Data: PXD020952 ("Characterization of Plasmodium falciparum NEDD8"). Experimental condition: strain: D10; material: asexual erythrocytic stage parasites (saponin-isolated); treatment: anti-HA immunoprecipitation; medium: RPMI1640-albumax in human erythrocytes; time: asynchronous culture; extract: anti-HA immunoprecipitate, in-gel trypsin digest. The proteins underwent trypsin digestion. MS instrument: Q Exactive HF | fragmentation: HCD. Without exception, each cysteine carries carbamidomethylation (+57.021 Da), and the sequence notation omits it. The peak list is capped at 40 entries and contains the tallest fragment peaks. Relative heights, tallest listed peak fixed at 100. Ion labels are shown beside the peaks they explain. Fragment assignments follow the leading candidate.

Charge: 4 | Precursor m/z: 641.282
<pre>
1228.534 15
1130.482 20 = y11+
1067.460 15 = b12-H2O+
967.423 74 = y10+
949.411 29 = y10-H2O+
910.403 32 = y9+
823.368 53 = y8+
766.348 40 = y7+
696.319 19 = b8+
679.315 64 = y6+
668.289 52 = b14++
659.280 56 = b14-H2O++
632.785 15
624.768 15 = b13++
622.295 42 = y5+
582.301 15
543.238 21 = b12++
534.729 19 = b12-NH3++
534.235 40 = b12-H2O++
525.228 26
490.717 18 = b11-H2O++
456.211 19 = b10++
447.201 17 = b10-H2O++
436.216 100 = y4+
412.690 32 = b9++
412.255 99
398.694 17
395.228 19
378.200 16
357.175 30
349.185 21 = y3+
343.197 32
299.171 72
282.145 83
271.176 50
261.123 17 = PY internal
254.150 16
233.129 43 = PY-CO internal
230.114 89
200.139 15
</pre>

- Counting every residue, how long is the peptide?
  Residues: 26.

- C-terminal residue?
  R = arginine.

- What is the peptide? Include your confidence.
  GRHGSGSGQSSSYSPYGSGSGWSSSR - 0.99

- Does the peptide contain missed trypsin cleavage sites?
  Yes: after R2 (1 in all).